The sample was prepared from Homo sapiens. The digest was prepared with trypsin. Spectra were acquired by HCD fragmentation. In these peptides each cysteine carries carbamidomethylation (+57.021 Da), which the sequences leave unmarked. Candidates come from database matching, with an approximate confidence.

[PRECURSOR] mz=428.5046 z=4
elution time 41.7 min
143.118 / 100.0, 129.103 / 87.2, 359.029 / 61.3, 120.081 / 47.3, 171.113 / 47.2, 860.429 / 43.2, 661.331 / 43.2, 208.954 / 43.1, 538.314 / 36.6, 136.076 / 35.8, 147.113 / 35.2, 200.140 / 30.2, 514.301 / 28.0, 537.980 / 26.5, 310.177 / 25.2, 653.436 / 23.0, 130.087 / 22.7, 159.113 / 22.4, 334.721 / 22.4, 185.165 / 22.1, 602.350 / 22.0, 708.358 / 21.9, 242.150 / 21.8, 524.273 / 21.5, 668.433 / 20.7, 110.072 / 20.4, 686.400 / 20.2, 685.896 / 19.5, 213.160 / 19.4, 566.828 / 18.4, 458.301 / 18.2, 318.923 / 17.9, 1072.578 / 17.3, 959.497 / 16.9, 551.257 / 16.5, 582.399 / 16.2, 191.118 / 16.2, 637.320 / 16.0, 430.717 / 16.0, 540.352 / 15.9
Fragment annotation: 143.12 a2, 129.10 y1-H2O, 171.11 b2, 860.43 y7, 661.33 y5, 538.31 y15+++ 13C, 136.08 imm(Y), 147.11 y1, 200.14 a3, 514.30 y14+++, 537.98 y15+++, 310.18 y2, 130.09 y1-NH3, 185.17 int VL-CO, 242.15 int AGI, 524.27 y4, 110.07 imm(H), 686.40 y12++ 13C, 685.90 y12++, 213.16 int VL, 1072.58 y9, 959.50 y8, 430.72 y7++, 540.35 b6
Proposed peptide: VAGIAKVLVAQHDVYK (firm)
PTMs: none
Molecular formula: C79H131N21O21
Cleavages seen: 11 of 15
Protein: Electron transfer flavoprotein subunit alpha, mitochondrial (ETFA, P13804)
Position in protein: 70-85